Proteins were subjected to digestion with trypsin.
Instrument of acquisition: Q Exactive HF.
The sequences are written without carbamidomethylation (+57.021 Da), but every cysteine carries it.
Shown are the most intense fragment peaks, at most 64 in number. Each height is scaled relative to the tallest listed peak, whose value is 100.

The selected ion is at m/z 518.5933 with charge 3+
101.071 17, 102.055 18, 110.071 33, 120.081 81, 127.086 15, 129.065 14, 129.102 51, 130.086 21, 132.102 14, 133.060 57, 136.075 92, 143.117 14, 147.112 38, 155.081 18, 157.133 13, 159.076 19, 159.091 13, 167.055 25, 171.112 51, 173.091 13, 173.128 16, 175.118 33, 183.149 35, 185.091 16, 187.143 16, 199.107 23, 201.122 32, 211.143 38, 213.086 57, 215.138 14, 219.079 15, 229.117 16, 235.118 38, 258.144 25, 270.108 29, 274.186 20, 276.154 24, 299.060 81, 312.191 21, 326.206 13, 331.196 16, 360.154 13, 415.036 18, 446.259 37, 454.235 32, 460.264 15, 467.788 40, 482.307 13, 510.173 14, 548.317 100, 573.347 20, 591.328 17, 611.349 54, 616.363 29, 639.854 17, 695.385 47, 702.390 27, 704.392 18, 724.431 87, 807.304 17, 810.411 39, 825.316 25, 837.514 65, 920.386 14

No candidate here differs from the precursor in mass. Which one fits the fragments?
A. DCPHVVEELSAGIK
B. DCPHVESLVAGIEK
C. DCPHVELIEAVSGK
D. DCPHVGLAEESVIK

Result: B, DCPHVESLVAGIEK. Matched b and y ions per candidate: 4 for A, 8 for B, 4 for C and 5 for D.

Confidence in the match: 0.99
Peak labels: imm E (102.055) | imm H (110.071) | y1-H2O (129.102) | y1-NH3 (130.086) | y1 (147.112) | y2-H2O (258.144) | y2 (276.154) | y4 (446.259) | b4 (510.173) | y11(2+) (591.328) | y6 (616.363) | y12(2+) (639.854) | b7-H2O (807.304) | b7 (825.316) | b8-H2O (920.386)